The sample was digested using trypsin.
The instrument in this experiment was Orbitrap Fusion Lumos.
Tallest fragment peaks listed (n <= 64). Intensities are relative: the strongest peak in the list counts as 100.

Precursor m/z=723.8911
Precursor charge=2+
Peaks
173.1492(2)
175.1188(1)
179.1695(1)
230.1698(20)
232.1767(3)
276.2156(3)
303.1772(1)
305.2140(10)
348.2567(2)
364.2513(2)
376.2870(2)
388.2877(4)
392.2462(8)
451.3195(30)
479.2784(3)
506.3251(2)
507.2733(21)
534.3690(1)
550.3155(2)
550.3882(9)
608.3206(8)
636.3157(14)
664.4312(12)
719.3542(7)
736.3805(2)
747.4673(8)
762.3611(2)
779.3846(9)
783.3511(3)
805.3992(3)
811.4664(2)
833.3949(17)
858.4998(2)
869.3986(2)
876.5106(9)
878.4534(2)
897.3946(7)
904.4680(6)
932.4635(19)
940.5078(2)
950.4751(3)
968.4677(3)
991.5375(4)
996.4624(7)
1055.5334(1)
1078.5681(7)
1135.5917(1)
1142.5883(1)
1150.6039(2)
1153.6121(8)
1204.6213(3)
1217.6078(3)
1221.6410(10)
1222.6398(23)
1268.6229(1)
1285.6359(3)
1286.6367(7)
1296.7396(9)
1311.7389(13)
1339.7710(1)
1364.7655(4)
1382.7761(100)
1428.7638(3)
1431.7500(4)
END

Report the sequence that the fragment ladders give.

A precursor at m/z 723.8911 with charge 2+ means a neutral mass of 1445.768 Da.

y series (read from the C-terminus; start 19.018, water plus a proton):
y1 451.3195: +432.3017 = K(+304.21)
y2 550.3882: +99.0687 = V
y3 664.4312: +114.0430 = N
y4 811.4664: +147.0352 = M(+15.99)
y5 940.5078: +129.0414 = E
y6 1055.5334: +115.0256 = D
Going from the last y ion to the whole peptide (MH+): 391.24 = S with the terminal +304.21

With a proton (1.007) as the starting point, the b ladder from the N-terminus reads:
b1 392.2462: +391.2389 = S with the terminal +304.21
b2 507.2733: +115.0271 = D
b3 636.3157: +129.0424 = E
b4 783.3511: +147.0354 = M(+15.99)
b5 897.3946: +114.0435 = N
b6 996.4624: +99.0678 = V
Last b ion to whole peptide (MH+, less water): 432.30 = K(+304.21)

The matched sequence, (tmtpro)-SDEM(ox)NVK(tmtpro), has a theoretical mass of 1445.768 Da.

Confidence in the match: 0.99
Ion assignments: y1+ (451.3195) | b2+ (507.2733) | b6-CH4SO+ (932.4635) | b5-CH4SO+ (833.3949) | b3+ (636.3157) | y3+ (664.4312) | whole tag (305.2140) | y2+ (550.3882) | y5-CH4SO+ (876.5106) | y4-CH4SO+ (747.4673) | a3+ (608.3206) | b1+ (392.2462) | b4-CH4SO+ (719.3542) | b6+ (996.4624) | b5+ (897.3946) | y6-CH4SO+ (991.5375) | b4+ (783.3511) | a2+ (479.2784) | a6+ (968.4677) | y5+ (940.5078) | a1+ (364.2513) | y4+ (811.4664) | a5+ (869.3986) | y6+ (1055.5334)